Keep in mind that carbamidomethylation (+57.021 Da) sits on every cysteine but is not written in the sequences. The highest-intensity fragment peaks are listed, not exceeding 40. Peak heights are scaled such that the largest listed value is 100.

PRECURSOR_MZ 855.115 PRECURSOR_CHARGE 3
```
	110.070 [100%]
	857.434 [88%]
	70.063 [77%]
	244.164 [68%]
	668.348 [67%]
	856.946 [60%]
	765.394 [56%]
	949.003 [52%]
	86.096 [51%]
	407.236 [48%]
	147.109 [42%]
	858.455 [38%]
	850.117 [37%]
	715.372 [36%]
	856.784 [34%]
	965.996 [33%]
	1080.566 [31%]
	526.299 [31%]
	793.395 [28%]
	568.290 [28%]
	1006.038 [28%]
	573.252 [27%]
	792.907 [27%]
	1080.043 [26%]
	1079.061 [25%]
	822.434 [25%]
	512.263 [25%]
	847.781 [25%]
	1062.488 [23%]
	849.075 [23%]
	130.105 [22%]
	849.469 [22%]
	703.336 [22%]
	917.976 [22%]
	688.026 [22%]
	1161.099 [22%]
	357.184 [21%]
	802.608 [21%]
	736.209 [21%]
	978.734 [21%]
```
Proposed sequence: VGLHFNPAQGLPGSHAHLQVTASPK [90%]
Modifications: none; Theoretical neutral mass: 2562.3455 Da; Cleavages seen: 7 of 24; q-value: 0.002; Measured neutral mass: 2562.323 Da
Marked peaks: y1 147.109, y2 244.164, y10++ 526.299, y14++ 715.372, y21++ 1079.061, b4 407.236, b6 668.348, b7 765.394, imm P 70.063, imm L/I 86.096, imm H 110.070

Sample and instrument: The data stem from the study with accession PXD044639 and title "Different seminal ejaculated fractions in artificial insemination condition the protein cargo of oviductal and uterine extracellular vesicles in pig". organism=Sus scrofa domesticus. Recorded for this sample: strain: Large White x Landrace crossbred sows; time: day 6 after onset of estrus or insemination; method: Agilent 6550 Q-TOF, reversed-phase C18, positive ESI, auto MS/MS. Enzyme: trypsin. Fragmented by CID.